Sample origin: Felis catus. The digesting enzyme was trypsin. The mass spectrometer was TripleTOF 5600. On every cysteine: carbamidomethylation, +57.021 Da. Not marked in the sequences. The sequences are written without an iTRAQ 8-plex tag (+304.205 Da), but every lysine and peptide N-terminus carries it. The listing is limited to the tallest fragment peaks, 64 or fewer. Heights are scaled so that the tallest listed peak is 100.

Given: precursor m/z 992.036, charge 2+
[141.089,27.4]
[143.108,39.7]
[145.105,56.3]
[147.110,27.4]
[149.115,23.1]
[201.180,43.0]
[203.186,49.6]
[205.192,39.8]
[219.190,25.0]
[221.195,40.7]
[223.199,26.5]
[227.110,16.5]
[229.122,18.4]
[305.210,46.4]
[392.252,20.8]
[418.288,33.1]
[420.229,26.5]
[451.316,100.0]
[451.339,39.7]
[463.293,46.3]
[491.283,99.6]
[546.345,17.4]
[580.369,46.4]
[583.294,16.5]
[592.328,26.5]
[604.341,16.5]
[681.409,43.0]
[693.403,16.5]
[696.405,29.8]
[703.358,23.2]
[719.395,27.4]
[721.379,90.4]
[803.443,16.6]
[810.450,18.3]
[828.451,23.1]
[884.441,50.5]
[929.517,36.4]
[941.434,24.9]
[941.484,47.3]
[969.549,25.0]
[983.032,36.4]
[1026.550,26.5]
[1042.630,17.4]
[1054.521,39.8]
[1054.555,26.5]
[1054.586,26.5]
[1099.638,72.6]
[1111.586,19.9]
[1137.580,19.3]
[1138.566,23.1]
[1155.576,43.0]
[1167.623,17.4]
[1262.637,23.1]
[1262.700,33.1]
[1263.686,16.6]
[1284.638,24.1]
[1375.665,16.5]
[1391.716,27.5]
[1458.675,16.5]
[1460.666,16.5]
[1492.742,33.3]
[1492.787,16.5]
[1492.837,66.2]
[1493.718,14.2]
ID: WTEYGLTFTEK
Certainty: almost certain
Modifications: only the fixed ones
Formula: C79[13C]14H139N19[15N]2O26
Calculated monoisotopic mass: 1982.0611 Da
Share of listed intensity explained: 46%
Cleavages seen: 10 of 10
Species: Felis catus
Neutral mass: 1982.057 Da
Peaks accounted for: {"451.32": "y1", "491.28": "b1", "721.38": "b3", "1099.64": "y7", "884.44": "b4", "941.48": "b5", "305.21": "cleaved tag", "580.37": "y2", "463.29": "a1", "681.41": "y3", "1155.58": "b7", "929.52": "y5", "983.03": "precursor-H2O++", "1262.70": "y8", "1391.72": "y9", "592.33": "b2", "1026.55": "a6", "1054.56": "b6", "1284.64": "b8-H2O", "703.36": "b3-H2O", "1137.58": "b7-H2O", "1492.79": "y10"}